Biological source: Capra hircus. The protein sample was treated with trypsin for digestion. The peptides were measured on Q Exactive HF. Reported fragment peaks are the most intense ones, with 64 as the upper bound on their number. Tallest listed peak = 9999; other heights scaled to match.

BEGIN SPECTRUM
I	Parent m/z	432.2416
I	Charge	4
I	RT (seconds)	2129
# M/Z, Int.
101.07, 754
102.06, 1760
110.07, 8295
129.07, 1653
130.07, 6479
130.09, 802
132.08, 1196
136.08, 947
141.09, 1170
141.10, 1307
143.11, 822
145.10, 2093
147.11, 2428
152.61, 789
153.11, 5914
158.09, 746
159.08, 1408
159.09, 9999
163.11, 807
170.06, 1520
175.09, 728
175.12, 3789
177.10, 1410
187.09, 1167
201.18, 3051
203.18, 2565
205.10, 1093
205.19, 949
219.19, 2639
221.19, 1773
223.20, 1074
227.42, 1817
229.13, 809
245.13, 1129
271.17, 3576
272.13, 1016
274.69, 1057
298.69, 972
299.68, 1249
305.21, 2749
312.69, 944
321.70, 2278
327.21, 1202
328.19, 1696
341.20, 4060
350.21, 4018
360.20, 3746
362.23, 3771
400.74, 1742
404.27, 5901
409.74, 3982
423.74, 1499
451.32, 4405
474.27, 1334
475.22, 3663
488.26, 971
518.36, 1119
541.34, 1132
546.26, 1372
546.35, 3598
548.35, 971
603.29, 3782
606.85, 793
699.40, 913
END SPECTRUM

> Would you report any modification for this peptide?
Yes. To be listed: an iTRAQ 8-plex tag on the N-terminus and an iTRAQ 8-plex tag on K9.

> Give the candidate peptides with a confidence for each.
(+304.21)-VHTGFEWNK(+304.21), confident, 98%

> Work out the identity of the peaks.
- E immonium, 102.06
- H immonium, 110.07
- W immonium, 159.09
- b2++, 271.17
- cleaved tag, 305.21
- b3-H2O++, 312.69
- b3++, 321.70
- b4-H2O++, 341.20
- b4++, 350.21
- b1, 404.27
- b5++, 423.74
- y1, 451.32
- b6++, 488.26
- b2, 541.34
- b4, 699.40

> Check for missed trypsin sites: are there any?
It has none.

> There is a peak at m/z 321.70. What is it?
The ion at m/z 321.70 is b3++, corresponding to the first 3 residues (VHT), charge 2+.

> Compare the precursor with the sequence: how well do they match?
Expected m/z 432.2438; deviation -5.0 ppm.